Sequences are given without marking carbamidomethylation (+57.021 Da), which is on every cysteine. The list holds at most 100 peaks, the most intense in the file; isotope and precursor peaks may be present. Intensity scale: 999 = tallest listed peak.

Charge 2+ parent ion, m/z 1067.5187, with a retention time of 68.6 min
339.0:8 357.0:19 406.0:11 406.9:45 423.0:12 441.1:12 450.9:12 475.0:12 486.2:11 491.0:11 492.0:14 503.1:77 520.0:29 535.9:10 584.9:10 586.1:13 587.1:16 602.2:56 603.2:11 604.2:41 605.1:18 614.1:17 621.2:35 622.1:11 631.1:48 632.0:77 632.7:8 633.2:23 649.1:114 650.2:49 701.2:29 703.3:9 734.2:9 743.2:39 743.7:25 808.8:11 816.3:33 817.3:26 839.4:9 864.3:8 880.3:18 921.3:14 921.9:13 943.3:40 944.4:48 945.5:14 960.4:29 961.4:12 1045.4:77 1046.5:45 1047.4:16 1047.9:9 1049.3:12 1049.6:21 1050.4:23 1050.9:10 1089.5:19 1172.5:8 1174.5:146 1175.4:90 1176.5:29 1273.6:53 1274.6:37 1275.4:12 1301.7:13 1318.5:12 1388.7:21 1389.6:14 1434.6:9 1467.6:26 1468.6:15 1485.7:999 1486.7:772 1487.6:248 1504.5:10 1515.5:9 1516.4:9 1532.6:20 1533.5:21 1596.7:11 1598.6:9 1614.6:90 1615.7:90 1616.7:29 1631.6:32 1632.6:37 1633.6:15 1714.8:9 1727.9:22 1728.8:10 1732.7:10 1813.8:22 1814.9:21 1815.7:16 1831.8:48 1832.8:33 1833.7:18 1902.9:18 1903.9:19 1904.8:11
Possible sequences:
- YENLEPDVETQDVVTVAGR (prob. 99%)
Calculated mass: 2133.0226 Da | Mass error: +0.1 ppm | Bond coverage: 12 of 18 | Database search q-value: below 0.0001
Assignments:
  406.9 b3
  520.0 b4
  602.2 y6
  603.2 y6 13C
  621.2 a5
  631.1 b5-H2O
  632.0 b5-NH3
  649.1 b5
  650.2 b5 13C
  701.2 y7
  743.2 y14++
  816.3 y8
  943.3 b8-NH3
  944.4 y9
  945.5 y9 13C
  960.4 b8
  961.4 b8 13C
  1045.4 y10
  1046.5 y10 13C
  1174.5 y11
  1175.4 y11 13C
  1273.6 y12
  1274.6 y12 13C
  1467.6 y14-H2O
  1485.7 y14
  1486.7 y14 13C
  1614.6 y15
  1615.7 y15 13C
  1631.6 b14
  1632.6 b14 13C
  1813.8 b16-H2O
  1814.9 b16-H2O 13C
  1831.8 b16
  1832.8 b16 13C

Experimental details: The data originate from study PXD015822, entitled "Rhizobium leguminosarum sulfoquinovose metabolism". Sample from Rhizobium cf. leguminosarum. Sample conditions: material: whole cell lysate; treatment: sulfoquinovose. Digest: trypsin. The mass spectrometer used was LTQ Orbitrap Elite, with CID as the fragmentation method. Fragment m/z values are accurate only to about 0.5.